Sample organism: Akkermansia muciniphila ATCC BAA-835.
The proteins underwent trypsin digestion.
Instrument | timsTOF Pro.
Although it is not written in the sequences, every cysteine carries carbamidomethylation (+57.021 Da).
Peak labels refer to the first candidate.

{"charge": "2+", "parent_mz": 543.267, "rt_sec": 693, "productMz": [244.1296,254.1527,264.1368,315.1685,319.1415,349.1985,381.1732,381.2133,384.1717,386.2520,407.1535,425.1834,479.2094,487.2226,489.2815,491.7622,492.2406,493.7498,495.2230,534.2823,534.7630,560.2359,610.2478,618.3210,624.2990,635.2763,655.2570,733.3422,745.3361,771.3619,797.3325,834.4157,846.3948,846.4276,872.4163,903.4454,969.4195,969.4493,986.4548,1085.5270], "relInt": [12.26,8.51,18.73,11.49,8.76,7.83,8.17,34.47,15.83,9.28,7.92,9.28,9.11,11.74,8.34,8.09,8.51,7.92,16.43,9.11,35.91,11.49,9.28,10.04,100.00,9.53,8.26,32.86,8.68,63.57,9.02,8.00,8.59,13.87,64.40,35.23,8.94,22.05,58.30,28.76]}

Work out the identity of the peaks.
315.1685	b3
381.2133	y3
407.1535	internal DQY
492.2406	y4-NH3
560.2359	b5-NH3
624.2990	y5
771.3619	y6
872.4163	y7
969.4195	y8-NH3
986.4548	y8
1085.5270	prec

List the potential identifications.
VNTFDQYAK
Assignment confidence: 99%
Lower-ranked matches: none

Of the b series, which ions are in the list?
b3.

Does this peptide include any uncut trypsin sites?
The peptide contains none.

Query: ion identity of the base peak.
The m/z 624.2990 peak is y5, meaning the last 5 residues (DQYAK), charge 1+.